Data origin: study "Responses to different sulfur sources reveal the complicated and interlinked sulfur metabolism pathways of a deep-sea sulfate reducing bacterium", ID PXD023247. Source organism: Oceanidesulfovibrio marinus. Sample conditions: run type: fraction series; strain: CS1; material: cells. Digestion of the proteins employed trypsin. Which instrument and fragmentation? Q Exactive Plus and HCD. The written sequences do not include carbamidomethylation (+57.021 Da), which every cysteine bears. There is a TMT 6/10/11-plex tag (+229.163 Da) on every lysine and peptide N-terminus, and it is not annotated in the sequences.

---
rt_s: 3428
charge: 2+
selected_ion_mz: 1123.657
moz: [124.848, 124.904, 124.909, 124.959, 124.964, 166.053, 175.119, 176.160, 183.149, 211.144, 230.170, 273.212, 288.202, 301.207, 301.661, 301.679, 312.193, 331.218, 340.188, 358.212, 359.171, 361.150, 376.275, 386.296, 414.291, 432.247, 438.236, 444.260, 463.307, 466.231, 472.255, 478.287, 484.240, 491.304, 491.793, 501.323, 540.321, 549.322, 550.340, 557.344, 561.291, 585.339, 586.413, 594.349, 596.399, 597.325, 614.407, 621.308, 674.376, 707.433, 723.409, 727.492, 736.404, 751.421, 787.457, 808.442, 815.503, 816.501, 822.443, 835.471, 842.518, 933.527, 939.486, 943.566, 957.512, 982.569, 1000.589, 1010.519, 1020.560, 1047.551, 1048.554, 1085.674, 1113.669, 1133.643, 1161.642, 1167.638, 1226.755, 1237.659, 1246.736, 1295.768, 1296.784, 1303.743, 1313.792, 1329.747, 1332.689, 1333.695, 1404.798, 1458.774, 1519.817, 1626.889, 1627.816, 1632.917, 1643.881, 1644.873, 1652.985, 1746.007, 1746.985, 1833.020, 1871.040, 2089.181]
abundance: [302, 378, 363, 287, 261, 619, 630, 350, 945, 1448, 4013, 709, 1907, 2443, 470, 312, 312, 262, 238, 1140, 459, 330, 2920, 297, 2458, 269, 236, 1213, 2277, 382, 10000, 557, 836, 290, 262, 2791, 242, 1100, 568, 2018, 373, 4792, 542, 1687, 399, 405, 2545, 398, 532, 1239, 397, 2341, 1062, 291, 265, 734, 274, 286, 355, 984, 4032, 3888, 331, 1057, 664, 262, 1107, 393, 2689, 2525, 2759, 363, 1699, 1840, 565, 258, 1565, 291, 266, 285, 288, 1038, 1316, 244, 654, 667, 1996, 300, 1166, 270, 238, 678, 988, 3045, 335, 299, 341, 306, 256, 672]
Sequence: ALSLLDTGILSPEIMSK (prob. 99%)
Mods: only the fixed ones
Calculated mass: 2245.3009 Da
Matched intensity: 49%
Bonds covered: 15 of 16
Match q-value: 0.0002
Organism: Oceanidesulfovibrio marinus
Order taken from the database: P12-E13
Fragment ions: 376.28 y1, 463.31 y2, 594.35 y3, 707.43 y4, 933.53 y6, 1020.56 y7, 1133.64 y8, 1246.74 y9, 1303.74 y10, 1404.80 y11, 1519.82 y12, 1632.92 y13, 1833.02 y15, 301.21 b1, 414.29 b2, 501.32 b3, 614.41 b4, 727.49 b5, 842.52 b6, 943.57 b7, 1000.59 b8, 1113.67 b9, 1226.76 b10, 1313.79 b11, 1871.04 b16, 808.44 y13-NH3²⁺, 596.40 b4-H2O, 982.57 b8-H2O, 1295.77 b11-H2O, 273.21 a1, 386.30 a2, 586.41 a4, 1085.67 a9, 340.19 int(PEI), 230.17 whole tag